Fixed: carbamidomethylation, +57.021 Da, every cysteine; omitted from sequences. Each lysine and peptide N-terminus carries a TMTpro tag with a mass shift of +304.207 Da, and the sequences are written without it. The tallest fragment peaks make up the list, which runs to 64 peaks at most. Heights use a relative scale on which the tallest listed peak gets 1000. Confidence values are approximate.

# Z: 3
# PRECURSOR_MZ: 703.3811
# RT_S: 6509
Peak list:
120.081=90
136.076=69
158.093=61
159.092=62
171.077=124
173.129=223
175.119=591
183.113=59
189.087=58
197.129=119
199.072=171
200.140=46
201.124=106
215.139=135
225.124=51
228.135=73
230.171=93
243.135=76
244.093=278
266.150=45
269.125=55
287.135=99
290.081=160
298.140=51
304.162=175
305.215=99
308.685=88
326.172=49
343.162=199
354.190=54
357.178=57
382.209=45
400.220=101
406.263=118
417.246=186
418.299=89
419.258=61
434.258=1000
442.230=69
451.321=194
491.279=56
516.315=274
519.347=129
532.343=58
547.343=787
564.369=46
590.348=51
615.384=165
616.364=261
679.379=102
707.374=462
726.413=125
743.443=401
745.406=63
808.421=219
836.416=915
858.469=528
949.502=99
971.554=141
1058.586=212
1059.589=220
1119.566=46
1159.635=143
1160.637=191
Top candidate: EICELTSIDQVVLER, probability 99%
PTMs: only the fixed ones
Molecular formula: C84[13C]7H155N21[15N]2O31S
Calculated mass: 2107.1156 Da
Precursor error: +2.8 ppm
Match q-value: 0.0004
Protein match: Unconventional myosin-Ib (Myo1b, Q05096)
Residues: 308-322
Organism: Rattus norvegicus
Precursor neutral mass: 2107.121 Da
Peak assignments: 434.26 = b1 | 836.42 = b4 | 547.34 = b2 | 175.12 = y1 | 858.47 = y7 | 707.37 = b3 | 743.44 = y6 | 244.09 = int DQ | 516.32 = y4 | 173.13 = int SI-CO | 1059.59 = y9 13C | 808.42 = a4 | 1058.59 = y9 | 343.16 = int DQV | 1160.64 = y10 13C | 417.25 = y3 | 304.16 = y2 | 615.38 = y5 | 290.08 = int CE | 1159.64 = y10 | 971.55 = y8 | 215.14 = int LT | 519.35 = a2 | 726.41 = y6-NH3 | 171.08 = int TS-H2O | 197.13 = int LT-H2O | 406.26 = a1 | 201.12 = int SI | 679.38 = a3 | 400.22 = y3-NH3 | 287.14 = y2-NH3 | 949.50 = b5 | 305.22 = cleaved tag | 243.14 = int EL | 228.14 = int QV | 442.23 = int DQVV | 158.09 = y1-NH3 | 183.11 = int SI-H2O | 189.09 = int TS | 357.18 = int IDQ | 225.12 = int EL-H2O | 1119.57 = b7-H2O | 200.14 = int QV-CO

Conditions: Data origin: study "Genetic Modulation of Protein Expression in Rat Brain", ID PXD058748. The sample was taken from Rattus norvegicus. Digestion was done with trypsin. Recorded with HCD fragmentation (instrument: Orbitrap Fusion).